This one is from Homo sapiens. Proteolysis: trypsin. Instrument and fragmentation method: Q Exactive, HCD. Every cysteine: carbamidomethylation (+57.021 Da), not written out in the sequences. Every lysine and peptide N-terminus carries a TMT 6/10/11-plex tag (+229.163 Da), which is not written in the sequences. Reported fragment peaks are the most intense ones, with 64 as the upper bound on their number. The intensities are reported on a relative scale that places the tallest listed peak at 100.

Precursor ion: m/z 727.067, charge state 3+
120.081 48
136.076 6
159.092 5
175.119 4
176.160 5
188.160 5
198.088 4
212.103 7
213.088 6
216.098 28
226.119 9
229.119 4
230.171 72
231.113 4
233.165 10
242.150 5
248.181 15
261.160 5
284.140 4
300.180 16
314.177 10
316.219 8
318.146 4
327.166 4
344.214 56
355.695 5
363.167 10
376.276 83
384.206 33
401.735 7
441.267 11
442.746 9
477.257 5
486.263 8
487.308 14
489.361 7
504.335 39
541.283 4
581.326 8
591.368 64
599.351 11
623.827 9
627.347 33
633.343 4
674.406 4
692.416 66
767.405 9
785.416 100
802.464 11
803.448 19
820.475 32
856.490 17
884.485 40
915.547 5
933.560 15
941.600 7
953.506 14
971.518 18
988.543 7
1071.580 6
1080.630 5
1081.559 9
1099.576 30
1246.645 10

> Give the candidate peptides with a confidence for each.
* NPWTGVSQFLQTSQK [99%]

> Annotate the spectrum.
{"b5": 785.416, "y1": 376.276, "intact tag": 230.171, "y4": 692.416, "y3": 591.368, "b1": 344.214, "immonium F": 120.081, "b6": 884.485, "y2": 504.335, "b3": 627.347, "y5": 820.475, "b8": 1099.576, "internal-SQ": 216.098, "y5-NH3": 803.448, "b7": 971.518, "a6": 856.490, "y6": 933.560, "y2-NH3": 487.308, "b7-H2O": 953.506, "y5-H2O": 802.464, "a3": 599.351, "b2": 441.267, "b9": 1246.645, "internal-FL-CO": 233.165, "internal-SQF": 363.167, "b8-H2O": 1081.559, "b5-H2O": 767.405, "a1": 316.219, "y5-H2O++": 401.735, "a8": 1071.580, "internal-LQ": 242.150, "y7": 1080.630, "internal-FL": 261.160, "immonium W": 159.092, "y6-H2O": 915.547, "internal-SQ-H2O": 198.088, "y4-H2O": 674.406, "internal-PW": 284.140}

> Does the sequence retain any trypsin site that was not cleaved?
There are none.

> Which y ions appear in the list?
y1, y2, y3, y4, y5, y6 and y7.

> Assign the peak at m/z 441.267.
m/z 441.267, ion b2, the first 2 residues (NP), charge 1+.